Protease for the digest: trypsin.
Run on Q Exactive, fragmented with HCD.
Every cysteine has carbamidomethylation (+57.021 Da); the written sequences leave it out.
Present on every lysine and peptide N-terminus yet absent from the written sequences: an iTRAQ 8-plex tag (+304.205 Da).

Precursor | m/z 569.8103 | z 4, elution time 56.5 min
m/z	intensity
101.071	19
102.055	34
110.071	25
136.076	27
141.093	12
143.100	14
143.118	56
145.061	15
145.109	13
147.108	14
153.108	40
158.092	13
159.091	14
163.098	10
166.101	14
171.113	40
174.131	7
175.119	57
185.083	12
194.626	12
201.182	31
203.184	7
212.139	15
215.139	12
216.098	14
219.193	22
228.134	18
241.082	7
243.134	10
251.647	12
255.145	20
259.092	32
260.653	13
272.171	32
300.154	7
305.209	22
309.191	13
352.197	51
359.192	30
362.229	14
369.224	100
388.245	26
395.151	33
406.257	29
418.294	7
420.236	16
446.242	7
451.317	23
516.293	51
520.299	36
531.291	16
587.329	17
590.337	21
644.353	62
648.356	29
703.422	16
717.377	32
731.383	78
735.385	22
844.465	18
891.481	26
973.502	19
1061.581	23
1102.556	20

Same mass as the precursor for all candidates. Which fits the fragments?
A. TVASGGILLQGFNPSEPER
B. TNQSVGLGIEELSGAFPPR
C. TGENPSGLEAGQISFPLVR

Selected: B, TNQSVGLGIEELSGAFPPR. Counting the matched b and y ions gives 2 for A, 16 for B and 2 for C.

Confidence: secure, 99%
Peak identities:
ion	m/z
y_3	369.224
y_7	731.383
y_6	644.353
y_1	175.119
internal-GL-CO	143.118
y_4	516.293
y_3-NH3	352.197
internal-GL	171.113
b_2	520.299
Imm-E	102.055
internal-EE	259.092
y_2	272.171
b_4-H2O	717.377
b_3	648.356
b_1	406.257
b_6	891.481
b_8	1061.581
b_4	735.385
y_2-NH3	255.145
y_10	1102.556
Imm-Q	101.071
y_9	973.502
internal-GLG	228.134
y_8	844.465
y_5	587.329
internal-SG	145.061
internal-QS	216.098
y_1-NH3	158.092
internal-IE-CO	215.139
internal-IE	243.134
internal-EE-H2O	241.082
internal-GIE	300.154